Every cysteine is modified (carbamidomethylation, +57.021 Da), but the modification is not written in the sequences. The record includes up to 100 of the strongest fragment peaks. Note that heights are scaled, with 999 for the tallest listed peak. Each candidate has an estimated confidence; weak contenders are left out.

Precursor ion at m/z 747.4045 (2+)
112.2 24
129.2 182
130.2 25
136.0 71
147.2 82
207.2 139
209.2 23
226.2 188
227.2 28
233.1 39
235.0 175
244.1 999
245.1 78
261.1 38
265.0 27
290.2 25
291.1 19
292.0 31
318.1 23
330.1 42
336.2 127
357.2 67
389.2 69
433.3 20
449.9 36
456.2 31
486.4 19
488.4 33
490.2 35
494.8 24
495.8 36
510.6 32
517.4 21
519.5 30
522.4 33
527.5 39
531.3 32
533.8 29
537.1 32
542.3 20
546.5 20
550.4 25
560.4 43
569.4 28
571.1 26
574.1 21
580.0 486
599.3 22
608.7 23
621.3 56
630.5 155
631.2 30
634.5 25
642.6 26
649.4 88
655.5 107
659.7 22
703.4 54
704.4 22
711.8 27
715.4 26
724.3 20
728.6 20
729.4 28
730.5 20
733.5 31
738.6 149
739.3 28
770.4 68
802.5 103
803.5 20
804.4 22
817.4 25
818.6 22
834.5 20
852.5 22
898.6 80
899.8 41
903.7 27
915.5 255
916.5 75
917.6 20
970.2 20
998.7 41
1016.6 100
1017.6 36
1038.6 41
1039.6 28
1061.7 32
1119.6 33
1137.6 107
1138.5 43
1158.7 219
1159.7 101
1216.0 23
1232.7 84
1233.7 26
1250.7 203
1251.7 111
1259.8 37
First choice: AYTPYKQGEVIPK
Certainty: 99%
Formula: C70H108N16O20; Error: +1.2 ppm; Matched intensity: 62%; Cleavages seen: 10 of 12; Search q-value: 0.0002; Observed mass: 1492.794 Da
Matched peaks: 244.1 = y2; 580.0 = y10++; 1158.7 = y10; 1250.7 = b11; 226.2 = y2-H2O; 129.2 = y1-H2O; 235.0 = b2; 630.5 = y11++; 738.6 = prec-H2O++; 207.2 = a2; 336.2 = b3; 1251.7 = b11 M+1; 1137.6 = b10; 1159.7 = y10 M+1; 1232.7 = b11-H2O; 147.2 = y1; 898.6 = y8; 136.0 = immonium Y; 770.4 = y7; 357.2 = y3; 1138.5 = b10 M+1; 1038.6 = b9; 899.8 = y8 M+1; 1259.8 = y11; 1119.6 = b10-H2O; 531.3 = y9++; 1039.6 = b9 M+1; 318.1 = b3-H2O; 852.5 = b7; 724.3 = b6; 834.5 = b7-H2O; 433.3 = b4

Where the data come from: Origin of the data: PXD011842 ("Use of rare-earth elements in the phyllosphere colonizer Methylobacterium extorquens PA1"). The sample analysed here came from Methylorubrum extorquens PA1. Recorded for this sample: strain: PA1; material: bacterial cells. The sample was digested using trypsin. Instrument: Orbitrap Fusion, HCD. Fragment m/z values are accurate only to about 0.5.